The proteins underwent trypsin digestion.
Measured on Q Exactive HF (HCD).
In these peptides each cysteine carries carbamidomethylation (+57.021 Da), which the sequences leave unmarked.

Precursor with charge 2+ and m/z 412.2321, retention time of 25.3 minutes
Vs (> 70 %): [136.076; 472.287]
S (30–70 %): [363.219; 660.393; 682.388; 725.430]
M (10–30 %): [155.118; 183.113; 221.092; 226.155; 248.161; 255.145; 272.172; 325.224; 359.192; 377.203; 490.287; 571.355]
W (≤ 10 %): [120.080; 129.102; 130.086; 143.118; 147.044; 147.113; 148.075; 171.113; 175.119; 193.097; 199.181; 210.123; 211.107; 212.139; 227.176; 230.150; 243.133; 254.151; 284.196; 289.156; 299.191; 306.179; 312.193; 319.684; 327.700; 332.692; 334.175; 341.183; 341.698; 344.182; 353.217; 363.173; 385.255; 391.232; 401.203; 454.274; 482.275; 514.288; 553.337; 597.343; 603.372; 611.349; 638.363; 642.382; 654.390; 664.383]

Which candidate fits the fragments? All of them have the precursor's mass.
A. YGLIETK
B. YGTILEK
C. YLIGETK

YGLIETK, labeled A. The number of matched b and y ions is 8 for A, 4 for B and 4 for C.

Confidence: almost certain
Assigned peaks:
- 147.11: y1
- 248.16: y2
- 377.20: y3
- 490.29: y4
- 603.37: y5
- 660.39: y6
- 221.09: b2
- 334.18: b3
- 129.10: y1-H2O
- 130.09: y1-NH3
- 230.15: y2-H2O
- 359.19: y3-H2O
- 642.38: y6-H2O
- 193.10: a2
- 306.18: a3
- 284.20: internal GLI
- 344.18: internal IET
- 136.08: Y immonium